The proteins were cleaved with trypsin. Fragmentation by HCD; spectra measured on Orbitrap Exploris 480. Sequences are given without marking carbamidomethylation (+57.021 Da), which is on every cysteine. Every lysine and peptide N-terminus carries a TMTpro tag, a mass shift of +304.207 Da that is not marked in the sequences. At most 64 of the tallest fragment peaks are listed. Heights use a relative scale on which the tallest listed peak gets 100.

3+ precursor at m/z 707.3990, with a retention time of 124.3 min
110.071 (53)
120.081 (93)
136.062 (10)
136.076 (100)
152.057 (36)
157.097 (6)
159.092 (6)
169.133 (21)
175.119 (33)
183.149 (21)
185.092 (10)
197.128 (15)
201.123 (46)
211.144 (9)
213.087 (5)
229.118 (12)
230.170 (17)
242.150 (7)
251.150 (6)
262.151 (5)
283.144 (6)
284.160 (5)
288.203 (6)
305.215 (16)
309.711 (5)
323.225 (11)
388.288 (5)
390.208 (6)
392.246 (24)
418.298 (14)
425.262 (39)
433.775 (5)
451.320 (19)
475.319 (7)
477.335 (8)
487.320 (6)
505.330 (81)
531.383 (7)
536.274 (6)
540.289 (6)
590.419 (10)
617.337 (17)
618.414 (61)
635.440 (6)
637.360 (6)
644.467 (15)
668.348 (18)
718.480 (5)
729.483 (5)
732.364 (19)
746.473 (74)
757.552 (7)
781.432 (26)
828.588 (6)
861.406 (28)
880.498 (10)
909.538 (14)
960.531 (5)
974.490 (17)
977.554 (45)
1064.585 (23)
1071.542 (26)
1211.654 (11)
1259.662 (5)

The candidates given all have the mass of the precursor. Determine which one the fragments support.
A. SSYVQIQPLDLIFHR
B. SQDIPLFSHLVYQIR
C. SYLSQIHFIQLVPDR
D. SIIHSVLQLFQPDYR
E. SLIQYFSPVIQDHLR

SLIQYFSPVIQDHLR (E).

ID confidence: very strong
Peak annotations:
136.08  Imm-Y
120.08  Imm-F
505.33  b_2
746.47  b_4
618.41  b_3
110.07  Imm-H
977.55  y_8
425.26  y_3
175.12  y_1
781.43  y_6
392.25  b_1
1064.59  y_9
169.13  int(PV-CO)
668.35  y_5
305.22  tag ion
197.13  int(PV)
909.54  b_5
1211.65  y_10
185.09  int(SP)
590.42  a_3
880.50  y_7
477.34  a_2
242.15  int(IQ)
487.32  b_2-H2O
157.10  int(SP-CO)
251.15  int(HL)
288.20  y_2
540.29  y_4
284.16  int(SPV)
718.48  a_4
960.53  y_8-NH3